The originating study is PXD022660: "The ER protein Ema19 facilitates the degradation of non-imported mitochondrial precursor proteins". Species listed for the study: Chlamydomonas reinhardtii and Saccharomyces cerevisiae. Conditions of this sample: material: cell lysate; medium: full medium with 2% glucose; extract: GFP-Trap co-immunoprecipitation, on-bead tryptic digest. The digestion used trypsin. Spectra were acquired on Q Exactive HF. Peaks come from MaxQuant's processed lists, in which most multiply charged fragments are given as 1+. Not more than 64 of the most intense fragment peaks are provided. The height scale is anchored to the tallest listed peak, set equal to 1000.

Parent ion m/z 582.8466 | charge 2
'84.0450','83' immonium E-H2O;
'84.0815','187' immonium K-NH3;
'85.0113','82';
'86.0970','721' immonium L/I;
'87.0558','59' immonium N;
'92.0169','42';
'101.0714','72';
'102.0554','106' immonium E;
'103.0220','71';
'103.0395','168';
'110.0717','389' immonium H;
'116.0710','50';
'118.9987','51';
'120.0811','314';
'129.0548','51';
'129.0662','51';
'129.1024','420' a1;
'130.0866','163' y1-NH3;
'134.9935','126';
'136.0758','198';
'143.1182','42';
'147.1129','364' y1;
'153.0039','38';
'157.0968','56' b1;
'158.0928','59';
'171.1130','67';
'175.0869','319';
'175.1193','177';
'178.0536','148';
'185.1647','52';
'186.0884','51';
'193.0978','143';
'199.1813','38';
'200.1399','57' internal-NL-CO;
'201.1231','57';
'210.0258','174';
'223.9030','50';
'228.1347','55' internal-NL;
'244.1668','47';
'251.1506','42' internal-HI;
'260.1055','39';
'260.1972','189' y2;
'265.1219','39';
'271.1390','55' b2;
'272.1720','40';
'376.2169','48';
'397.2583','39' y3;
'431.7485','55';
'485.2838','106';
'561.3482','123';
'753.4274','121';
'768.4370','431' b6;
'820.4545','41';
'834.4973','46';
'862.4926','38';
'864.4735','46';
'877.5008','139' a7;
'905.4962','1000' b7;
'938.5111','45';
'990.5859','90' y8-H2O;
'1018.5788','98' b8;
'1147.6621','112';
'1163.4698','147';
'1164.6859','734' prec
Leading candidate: [Carbamyl]-LNLRVEHIK 90%
Mods: carbamylation on the N-terminus
Formula: C51H89N17O14
Precursor mass error: +1.0 ppm
Intensity explained: 59%
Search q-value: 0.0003
Residues the ladder does not order: L3-E6